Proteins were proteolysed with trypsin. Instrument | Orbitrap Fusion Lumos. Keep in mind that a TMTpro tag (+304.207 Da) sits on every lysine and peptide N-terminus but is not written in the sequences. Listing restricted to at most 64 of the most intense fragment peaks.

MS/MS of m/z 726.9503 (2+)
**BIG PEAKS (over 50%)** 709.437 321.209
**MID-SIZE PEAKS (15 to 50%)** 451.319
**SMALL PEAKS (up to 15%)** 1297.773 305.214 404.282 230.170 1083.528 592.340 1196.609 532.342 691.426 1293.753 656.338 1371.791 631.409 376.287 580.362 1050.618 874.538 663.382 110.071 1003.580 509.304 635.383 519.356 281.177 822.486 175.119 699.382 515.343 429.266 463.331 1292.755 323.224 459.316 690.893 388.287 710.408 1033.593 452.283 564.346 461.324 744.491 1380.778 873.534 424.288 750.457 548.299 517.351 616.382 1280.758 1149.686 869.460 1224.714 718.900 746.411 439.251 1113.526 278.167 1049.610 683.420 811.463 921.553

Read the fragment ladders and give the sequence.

Precursor (2+) at m/z 726.9503: neutral mass 1451.886 Da.

y fragments, read from the C-terminus, starting with one water and one proton (19.018):
y1 451.319: +432.301 = K(+304.21)
y2 580.362: +129.043 = E
y4 822.486: +242.124 = a gap that fits E + L/I (order open)
y5 921.553: +99.067 = V
y6 1049.610: +128.057 = Q
Remaining mass between the last y ion and MH+: 403.28 = V with the terminal +304.21

The b series goes from the N-terminus, and its starting value is a proton (1.007):
b1 404.282: +403.275 = V with the terminal +304.21
b2 532.342: +128.060 = Q
b3 631.409: +99.067 = V
b4 744.491: +113.082 = L/I
b5 873.534: +129.043 = E
Step from the final b ion to the whole peptide (MH+ - H2O): 561.35 = a gap that fits E + K(+304.21) (order open)

VQVLEEK is the matched peptide, and its calculated mass is 1451.884 Da. These steps cannot tell L from I.

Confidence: 0.99
Fragment annotation: y1 451.319; y2 580.362; y4 822.486; y5 921.553; y6 1049.610; b1 404.282; b2 532.342; b3 631.409; b4 744.491; b5 873.534; a1 376.287; tag ion 305.214